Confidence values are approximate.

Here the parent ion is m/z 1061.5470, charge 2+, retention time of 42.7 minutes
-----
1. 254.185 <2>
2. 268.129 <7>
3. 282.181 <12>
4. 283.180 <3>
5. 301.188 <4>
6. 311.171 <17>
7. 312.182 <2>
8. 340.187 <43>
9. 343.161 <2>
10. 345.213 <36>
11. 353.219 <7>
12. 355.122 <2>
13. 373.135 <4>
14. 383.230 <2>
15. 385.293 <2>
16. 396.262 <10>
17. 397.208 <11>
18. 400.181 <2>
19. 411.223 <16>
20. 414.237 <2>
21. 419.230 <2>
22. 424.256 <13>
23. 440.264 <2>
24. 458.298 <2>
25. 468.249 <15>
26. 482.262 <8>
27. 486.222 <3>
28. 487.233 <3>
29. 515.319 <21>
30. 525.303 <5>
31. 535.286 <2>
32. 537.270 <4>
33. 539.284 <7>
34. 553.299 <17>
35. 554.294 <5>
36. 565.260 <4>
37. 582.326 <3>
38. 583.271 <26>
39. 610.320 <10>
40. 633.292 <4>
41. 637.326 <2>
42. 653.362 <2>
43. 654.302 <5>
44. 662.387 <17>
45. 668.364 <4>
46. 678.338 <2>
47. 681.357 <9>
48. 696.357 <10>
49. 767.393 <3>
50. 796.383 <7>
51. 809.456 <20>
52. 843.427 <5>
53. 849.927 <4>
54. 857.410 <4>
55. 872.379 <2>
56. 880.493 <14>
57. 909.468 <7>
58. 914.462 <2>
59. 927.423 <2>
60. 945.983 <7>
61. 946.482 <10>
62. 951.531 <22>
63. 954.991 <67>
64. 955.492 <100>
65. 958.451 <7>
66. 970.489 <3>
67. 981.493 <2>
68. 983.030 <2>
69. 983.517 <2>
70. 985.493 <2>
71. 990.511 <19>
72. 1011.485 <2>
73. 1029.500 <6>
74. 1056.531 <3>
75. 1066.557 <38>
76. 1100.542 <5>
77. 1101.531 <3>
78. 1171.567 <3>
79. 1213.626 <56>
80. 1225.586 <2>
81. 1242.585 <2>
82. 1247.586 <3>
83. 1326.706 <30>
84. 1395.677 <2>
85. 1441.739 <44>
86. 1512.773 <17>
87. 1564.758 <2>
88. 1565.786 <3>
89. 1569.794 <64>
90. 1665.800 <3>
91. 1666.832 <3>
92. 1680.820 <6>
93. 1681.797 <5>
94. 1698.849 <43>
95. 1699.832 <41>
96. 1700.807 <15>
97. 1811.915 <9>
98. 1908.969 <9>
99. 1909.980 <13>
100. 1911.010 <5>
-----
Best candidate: AAAPIEGADLFDAAFFGITPK, probability 99%
Modifications: none
Share of listed intensity explained: 80%
Backbone bonds with an ion: 17 of 20
Source protein: Polyketide synthase type I (MXAN_3619, Q1D6B7)
Position in protein: 113-133
Protein's organism: Myxococcus xanthus
Observed mass: 2121.079 Da
Order taken from the database: T19-K21
Fragment annotation:
955.492 → y18^2 iso1
954.991 → y18^2
1569.794 → y15
1213.626 → y11
1441.739 → y13
340.187 → PIE internal
1698.849 → y16
1066.557 → y10
345.213 → y3
1326.706 → y12
583.271 → PIEGAD internal
951.531 → y9
515.319 → y5
809.456 → y7
990.511 → y19^2
662.387 → y6
311.171 → b4
1512.773 → y14
553.299 → b6
411.223 → APIE internal
468.249 → PIEGA internal
880.493 → y8
1909.980 → y18 iso1
424.256 → b5
282.181 → API internal
397.208 → PIEG internal
946.482 → y18-17^2
396.262 → a5
610.320 → b7
1908.969 → y18
1811.915 → y17
681.357 → b8
945.983 → y18-18^2
796.383 → b9
909.468 → b10
353.219 → AAPI internal
1680.820 → y16-18
1681.797 → y16-17
525.303 → a6
373.135 → EGAD internal
849.927 → y16^2
1056.531 → b11
1171.567 → b12
582.326 → a7
458.298 → y4
419.230 → FGIT internal
535.286 → b6-18
653.362 → a8

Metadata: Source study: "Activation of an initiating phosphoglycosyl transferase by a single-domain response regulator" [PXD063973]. Sample from Myxococcus xanthus DK 1622. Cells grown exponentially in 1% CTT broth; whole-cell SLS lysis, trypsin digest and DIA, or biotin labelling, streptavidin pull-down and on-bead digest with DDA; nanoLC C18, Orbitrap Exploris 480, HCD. Sample details: strain: DK1622 background; material: cells. The proteins underwent trypsin digestion. Mass spectrometer Orbitrap Exploris 480, fragmentation HCD.